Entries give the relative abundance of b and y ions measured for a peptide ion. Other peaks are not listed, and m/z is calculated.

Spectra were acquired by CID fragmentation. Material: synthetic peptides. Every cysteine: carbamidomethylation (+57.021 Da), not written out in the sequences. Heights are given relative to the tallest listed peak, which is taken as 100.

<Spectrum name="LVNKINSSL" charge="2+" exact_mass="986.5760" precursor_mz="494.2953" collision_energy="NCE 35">
<mz>874.499 856.489 775.431 769.457 682.425 661.388 568.382 533.293 455.298 437.753 428.748 420.209 388.219 385.232 341.716 327.203 306.166 228.152 219.134 213.160</mz>
<h>5 17 100 9 12 5 11 6 8 11 33 36 2 8 2 3 4 1 6 25</h>
<ion>"y8" "b8" "y7" "b7" "b6" "y6" "b5" "y5" "b4" "y8 2+" "b8 2+" "y4" "y7 2+" "b7 2+" "b6 2+" "b3" "y3" "b4 2+" "y2" "b2"</ion>
</Spectrum>

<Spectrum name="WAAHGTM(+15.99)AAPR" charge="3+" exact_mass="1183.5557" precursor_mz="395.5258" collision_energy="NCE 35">
<mz>913.398 842.361 771.324 719.350 662.329 624.289 561.281 523.241 499.745 466.220 464.227 457.203 428.708 421.684 414.246 386.166 360.179 343.209 331.668 329.161 312.648 281.144 272.172 262.124 258.124 233.614 207.627 175.119 172.108 136.589</mz>
<h>1 1 1 2 1 2 7 1 100 3 62 6 8 7 50 51 11 18 3 1 3 16 42 1 9 1 1 3 1 1</h>
<ion>"b9" "b8" "b7" "y7" "y6" "b6" "y5" "b5" "y10 2+" "b4" "y9 2+" "b9 2+" "y8 2+" "b8 2+" "y4" "b7 2+" "y7 2+" "y3" "y6 2+" "b3" "b6 2+" "y5 2+" "y2" "b5 2+" "b2" "b4 2+" "y4 2+" "y1" "y3 2+" "y2 2+"</ion>
</Spectrum>

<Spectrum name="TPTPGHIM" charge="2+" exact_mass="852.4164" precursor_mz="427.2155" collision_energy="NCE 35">
<mz>752.376 704.373 655.323 591.289 554.276 457.223 400.201 397.208 376.692 352.690 328.165 300.155 296.148 277.641 263.142 229.115 199.108 150.058</mz>
<h>4 15 52 43 100 9 23 8 71 38 81 16 13 35 24 2 57 12</h>
<ion>"y7" "b7" "y6" "b6" "y5" "y4" "y3" "b4" "y7 2+" "b7 2+" "y6 2+" "b3" "b6 2+" "y5 2+" "y2" "y4 2+" "b2" "y1"</ion>
</Spectrum>

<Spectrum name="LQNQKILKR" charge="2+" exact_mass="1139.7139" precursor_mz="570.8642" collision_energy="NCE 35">
<mz>1027.637 966.609 899.578 838.515 785.536 725.430 657.477 612.346 529.382 514.322 484.251 450.293 416.298 393.271 363.219 356.193 329.242 303.214 265.195 242.150 175.119</mz>
<h>1 21 100 20 23 27 48 15 70 34 10 78 54 2 4 8 3 21 1 25 28</h>
<ion>"y8" "b8" "y7" "b7" "y6" "b6" "y5" "b5" "y4" "y8 2+" "b4" "y7 2+" "y3" "y6 2+" "b6 2+" "b3" "y5 2+" "y2" "y4 2+" "b2" "y1"</ion>
</Spectrum>